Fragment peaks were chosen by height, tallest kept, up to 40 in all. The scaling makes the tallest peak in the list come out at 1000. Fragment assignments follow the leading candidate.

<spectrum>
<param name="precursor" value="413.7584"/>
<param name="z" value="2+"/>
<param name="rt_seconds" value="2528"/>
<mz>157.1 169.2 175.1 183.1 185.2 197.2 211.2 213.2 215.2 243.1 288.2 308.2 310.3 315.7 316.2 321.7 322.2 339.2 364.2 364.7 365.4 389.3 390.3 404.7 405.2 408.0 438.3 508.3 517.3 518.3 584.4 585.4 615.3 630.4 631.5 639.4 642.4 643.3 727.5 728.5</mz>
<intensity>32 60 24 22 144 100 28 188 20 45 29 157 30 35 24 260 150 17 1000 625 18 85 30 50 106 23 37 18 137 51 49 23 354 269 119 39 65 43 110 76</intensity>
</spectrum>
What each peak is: 157.1 -> y1-18, 175.1 -> y1, 185.2 -> a2, 213.2 -> b2, 288.2 -> y2, 310.3 -> b3, 389.3 -> y3, 390.3 -> y3 M+1, 404.7 -> precursor-18^2, 438.3 -> b5, 517.3 -> y5, 518.3 -> y5 M+1
Leading candidate: IVPGATLR
Conf.: 0.90
Modified residues: none; Chemical formula: C37H67N11O10; Calculated monoisotopic mass: 825.5072 Da; Bond coverage: 5 of 7; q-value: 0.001; Observed mass: 825.502 Da; Order not shown by the fragments: I1-V2, G4-A5

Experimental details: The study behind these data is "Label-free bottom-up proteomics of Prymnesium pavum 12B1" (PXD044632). Organism of origin: Prymnesium parvum. Experimental condition: strain: 12B1; material: lyophilized cell pellet; extract: tryptic peptides (urea/SDS lysate). Proteins were cut into peptides with trypsin. Instrument: Orbitrap Fusion; fragmentation: CID. Fragments were measured at unit resolution, so match them within 0.5 m/z.